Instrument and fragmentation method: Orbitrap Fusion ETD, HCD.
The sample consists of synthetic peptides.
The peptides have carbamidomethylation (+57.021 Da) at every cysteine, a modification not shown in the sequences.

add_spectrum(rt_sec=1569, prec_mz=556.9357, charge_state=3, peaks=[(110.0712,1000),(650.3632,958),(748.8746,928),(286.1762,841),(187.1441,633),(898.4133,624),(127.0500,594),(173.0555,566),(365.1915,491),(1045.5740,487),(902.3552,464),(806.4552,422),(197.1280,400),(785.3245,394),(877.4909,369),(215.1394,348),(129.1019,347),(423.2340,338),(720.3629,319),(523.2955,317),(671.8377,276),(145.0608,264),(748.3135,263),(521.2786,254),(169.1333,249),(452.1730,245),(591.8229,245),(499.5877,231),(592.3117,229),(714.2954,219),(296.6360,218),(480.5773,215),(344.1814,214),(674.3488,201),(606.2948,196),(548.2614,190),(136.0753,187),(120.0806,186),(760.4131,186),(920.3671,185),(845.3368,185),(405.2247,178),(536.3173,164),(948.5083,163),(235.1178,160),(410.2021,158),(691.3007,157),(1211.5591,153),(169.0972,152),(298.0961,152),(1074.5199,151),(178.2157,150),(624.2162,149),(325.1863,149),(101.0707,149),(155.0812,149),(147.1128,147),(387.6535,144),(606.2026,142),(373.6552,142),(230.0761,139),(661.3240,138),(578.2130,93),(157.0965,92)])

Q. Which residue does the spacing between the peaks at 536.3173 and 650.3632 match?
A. The gap comes to 114.0459. The residue that fits is asparagine (N), residue mass 114.0429.

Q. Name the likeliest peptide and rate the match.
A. {"GDGPCHPAAGVNIHPVA": "99%"}

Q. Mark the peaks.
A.
m/z 110.0712: imm H
m/z 650.3632: y6
m/z 748.8746: y15(2+)
m/z 286.1762: y3
m/z 173.0555: b2
m/z 365.1915: int(NIH)
m/z 1045.5740: y11
m/z 902.3552: b10-18
m/z 806.4552: y8
m/z 197.1280: int(PV)
m/z 877.4909: y9
m/z 129.1019: int(GV-28)
m/z 423.2340: y4
m/z 720.3629: y14(2+)
m/z 523.2955: y11(2+)
m/z 671.8377: y13(2+)
m/z 145.0608: a2
m/z 169.1333: int(PV-28)
m/z 452.1730: int(GPCH)
m/z 591.8229: y12(2+)
m/z 499.5877: y15(3+)
m/z 480.5773: y14(3+)
m/z 920.3671: b10
m/z 845.3368: b9-18
m/z 405.2247: y4-18
m/z 536.3173: y5
m/z 235.1178: int(HP)
m/z 169.0972: int(PA)
m/z 298.0961: int(CH)
m/z 624.2162: b6
m/z 155.0812: int(GP)
m/z 387.6535: b8-18(2+)
m/z 606.2026: b6-18
m/z 230.0761: b3
m/z 157.0965: int(GV)